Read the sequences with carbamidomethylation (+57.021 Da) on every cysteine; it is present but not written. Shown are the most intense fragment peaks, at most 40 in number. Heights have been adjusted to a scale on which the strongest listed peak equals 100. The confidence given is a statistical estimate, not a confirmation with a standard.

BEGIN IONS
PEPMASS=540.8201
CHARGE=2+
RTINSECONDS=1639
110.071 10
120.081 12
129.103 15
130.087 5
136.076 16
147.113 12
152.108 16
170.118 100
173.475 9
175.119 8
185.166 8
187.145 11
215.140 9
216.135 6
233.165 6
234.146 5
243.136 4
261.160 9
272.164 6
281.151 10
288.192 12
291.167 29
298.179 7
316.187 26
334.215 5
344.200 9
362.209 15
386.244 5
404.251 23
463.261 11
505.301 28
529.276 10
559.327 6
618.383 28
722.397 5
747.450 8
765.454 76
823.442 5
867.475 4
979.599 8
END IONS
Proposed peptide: TK[+86.0368]FLTLGSK - 0.90
PTMs: hydroxyisobutyrylation on K2; Elemental formula: C50H85N11O15; Monoisotopic mass: 1079.6227 Da; Mass error: +2.8 ppm; Cleavages seen: 7 of 8; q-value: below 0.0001
Fragment assignments: 120.081 immonium F, 129.103 y1-H2O, 130.087 y1-NH3, 147.113 y1, 187.145 internal-LT-CO, 215.140 internal-LT, 216.135 y2-H2O, 233.165 internal-FL-CO, 234.146 y2, 261.160 internal-FL, 272.164 internal-TLG, 288.192 a2, 291.167 y3, 298.179 b2-H2O, 316.187 b2, 334.215 internal-K[+86.0368]F-CO, 362.209 internal-K[+86.0368]F, 386.244 y4-H2O, 404.251 y4, 463.261 b3, 505.301 y5, 618.383 y6, 747.450 y7-H2O, 765.454 y7

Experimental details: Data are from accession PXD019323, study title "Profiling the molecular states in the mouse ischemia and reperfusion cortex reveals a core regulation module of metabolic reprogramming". organism=Mus musculus. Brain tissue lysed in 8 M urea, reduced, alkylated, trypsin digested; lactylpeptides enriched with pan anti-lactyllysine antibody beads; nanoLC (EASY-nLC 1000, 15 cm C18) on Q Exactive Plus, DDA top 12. The digest was prepared with trypsin. MS/MS on Q Exactive Plus, fragmentation by HCD.